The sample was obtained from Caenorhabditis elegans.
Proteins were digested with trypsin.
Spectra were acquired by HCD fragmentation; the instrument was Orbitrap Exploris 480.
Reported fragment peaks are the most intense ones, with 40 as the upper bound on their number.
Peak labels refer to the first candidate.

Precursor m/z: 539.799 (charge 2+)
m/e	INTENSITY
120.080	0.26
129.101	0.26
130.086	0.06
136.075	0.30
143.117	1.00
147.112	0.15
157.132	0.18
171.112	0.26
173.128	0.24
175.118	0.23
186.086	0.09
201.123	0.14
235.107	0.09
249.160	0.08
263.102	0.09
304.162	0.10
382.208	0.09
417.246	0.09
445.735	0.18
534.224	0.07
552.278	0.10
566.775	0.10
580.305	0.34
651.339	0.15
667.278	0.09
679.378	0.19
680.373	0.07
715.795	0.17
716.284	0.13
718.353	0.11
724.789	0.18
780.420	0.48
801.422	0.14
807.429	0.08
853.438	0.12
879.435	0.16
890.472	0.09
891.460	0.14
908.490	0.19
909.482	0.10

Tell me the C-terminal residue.
R = arginine.

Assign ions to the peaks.
175.118 y1 +R, 304.162 y2 +E, 417.246 y3 +L, 580.305 y4 +Y, 679.378 y5 +V, 780.420 y6 +T, 908.490 y7 +Q, 171.112 b2 +GL, 890.472 y7-H2O, 891.460 y7-NH3, 445.735 y7-H2O++, 382.208 b4-H2O, 143.117 a2, 173.128 internal-TV-CO, 201.123 internal-TV, 136.075 imm Y

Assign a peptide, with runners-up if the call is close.
GLQTVYLER
ID confidence: 99%